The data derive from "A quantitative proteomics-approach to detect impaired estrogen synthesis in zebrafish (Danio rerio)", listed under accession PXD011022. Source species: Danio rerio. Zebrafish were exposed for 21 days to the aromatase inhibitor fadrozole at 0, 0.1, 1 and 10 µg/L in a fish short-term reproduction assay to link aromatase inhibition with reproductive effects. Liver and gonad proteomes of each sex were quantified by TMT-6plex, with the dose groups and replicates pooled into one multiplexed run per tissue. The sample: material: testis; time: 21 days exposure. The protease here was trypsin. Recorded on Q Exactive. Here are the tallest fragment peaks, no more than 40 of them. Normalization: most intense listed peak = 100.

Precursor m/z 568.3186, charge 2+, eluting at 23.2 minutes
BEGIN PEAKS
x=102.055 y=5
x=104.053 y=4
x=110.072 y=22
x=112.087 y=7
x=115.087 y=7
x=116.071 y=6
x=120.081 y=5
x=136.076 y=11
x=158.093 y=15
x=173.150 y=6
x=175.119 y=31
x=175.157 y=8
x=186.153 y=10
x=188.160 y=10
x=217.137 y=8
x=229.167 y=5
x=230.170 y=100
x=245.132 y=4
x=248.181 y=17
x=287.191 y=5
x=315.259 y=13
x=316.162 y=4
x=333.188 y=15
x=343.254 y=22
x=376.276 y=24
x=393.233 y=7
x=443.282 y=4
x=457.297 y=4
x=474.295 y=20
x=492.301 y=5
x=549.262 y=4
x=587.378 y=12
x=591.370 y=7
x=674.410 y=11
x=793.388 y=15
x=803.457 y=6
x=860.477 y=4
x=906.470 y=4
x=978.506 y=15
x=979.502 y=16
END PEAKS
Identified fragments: 175.119 is y1 | 333.188 is y3 | 549.262 is y5 | 793.388 is y7 | 343.254 is b1 | 474.295 is b2 | 587.378 is b3 | 674.410 is b4 | 803.457 is b5 | 860.477 is b6 | 158.093 is y1-NH3 | 316.162 is y3-NH3 | 315.259 is a1 | 102.055 is Imm-E | 104.053 is Imm-M | 112.087 is Imm-R-NH3 | 230.170 is intact tag
Likeliest peptide: [TMT6plex]-IMISEGTR
Confidence: 99%
Modifications: a TMT 6/10/11-plex tag on the N-terminus
Formula: C45[13C]4H87N12[15N]O15S
Precursor error: -3.8 ppm
Intensity explained: 58%
Bond coverage: 7 of 7
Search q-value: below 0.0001
From protein: Acetyltransferase component of pyruvate dehydrogenase complex (dlat, Q804C3)
Protein's organism: Danio rerio